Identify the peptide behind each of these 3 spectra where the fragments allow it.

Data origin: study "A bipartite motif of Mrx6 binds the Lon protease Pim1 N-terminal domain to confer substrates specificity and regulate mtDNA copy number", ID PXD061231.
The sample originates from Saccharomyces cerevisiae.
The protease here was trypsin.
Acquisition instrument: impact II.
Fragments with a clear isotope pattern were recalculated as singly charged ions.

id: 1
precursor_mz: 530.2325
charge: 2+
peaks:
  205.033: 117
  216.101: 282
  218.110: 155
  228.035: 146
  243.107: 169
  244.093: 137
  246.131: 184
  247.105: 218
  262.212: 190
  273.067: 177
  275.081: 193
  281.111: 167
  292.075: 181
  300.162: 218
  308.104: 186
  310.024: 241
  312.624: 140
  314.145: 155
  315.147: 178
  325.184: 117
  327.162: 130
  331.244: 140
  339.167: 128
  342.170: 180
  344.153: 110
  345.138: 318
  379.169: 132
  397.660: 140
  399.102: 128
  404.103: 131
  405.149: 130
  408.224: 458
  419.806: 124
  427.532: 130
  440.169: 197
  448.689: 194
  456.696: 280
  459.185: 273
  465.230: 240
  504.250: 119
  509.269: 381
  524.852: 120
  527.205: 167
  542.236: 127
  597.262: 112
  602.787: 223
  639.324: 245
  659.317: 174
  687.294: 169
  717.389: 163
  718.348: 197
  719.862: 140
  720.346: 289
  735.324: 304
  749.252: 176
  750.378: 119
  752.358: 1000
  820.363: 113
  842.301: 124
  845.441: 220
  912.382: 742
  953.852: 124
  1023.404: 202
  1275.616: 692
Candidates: {"FC[Carbamidomethyl]NETNFK": "about even"}
Precursor neutral mass: 1058.450 Da
Fragment annotation:
- 752.358: y6
- 912.382: y7
- 408.224: y3
- 509.269: y4
- 345.138: internal NET
- 735.324: y6-NH3
- 456.696: y7^2+
- 459.185: internal NETN
- 308.104: b2
- 246.131: y4-H2O^2+
- 749.252: b6-NH3

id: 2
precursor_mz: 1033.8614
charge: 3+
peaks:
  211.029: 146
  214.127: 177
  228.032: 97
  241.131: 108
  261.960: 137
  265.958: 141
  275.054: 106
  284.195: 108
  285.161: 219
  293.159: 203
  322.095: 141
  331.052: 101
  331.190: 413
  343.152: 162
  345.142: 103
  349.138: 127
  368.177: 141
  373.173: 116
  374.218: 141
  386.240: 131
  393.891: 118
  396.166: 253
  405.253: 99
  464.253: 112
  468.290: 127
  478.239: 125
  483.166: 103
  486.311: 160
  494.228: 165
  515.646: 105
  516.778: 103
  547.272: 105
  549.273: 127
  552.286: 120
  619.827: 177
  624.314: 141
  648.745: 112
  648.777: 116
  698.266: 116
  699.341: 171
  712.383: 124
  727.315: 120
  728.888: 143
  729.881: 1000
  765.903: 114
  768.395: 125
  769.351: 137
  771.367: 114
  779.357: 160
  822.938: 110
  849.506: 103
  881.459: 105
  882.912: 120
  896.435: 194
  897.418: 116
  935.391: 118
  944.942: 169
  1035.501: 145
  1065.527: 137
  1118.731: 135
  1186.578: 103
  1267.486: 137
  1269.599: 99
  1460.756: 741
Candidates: {"TATISAESPPPLQYNAPPSYNDTVVPLTR": "about even"}
Precursor neutral mass: 3098.562 Da
Fragment annotation:
- 729.881: y13^2+
- 486.311: y4
- 624.314: y11-NH3^2+
- 468.290: y4-H2O

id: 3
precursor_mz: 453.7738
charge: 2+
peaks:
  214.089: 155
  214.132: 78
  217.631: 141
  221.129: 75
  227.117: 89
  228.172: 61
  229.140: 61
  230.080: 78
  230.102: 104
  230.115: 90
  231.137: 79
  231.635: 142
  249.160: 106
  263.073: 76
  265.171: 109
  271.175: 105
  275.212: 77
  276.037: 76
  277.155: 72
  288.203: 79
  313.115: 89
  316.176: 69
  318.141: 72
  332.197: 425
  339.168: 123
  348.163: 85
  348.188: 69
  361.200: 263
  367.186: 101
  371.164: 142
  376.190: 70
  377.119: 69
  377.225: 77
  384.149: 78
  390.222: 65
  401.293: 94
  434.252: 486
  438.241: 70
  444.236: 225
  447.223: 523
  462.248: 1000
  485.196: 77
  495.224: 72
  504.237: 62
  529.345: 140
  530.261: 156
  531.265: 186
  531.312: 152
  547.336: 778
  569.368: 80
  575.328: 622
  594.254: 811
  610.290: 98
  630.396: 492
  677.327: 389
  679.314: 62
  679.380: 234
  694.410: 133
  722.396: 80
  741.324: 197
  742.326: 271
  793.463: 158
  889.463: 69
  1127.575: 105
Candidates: {"LYTQLLR": "more likely than not"}
Precursor neutral mass: 905.533 Da
Fragment annotation:
- 630.396: y5
- 793.463: y6
- 529.345: y4
- 265.171: y4^2+
- 249.160: a2
- 271.175: y2-NH3
- 401.293: y3
- 288.203: y2
- 277.155: b2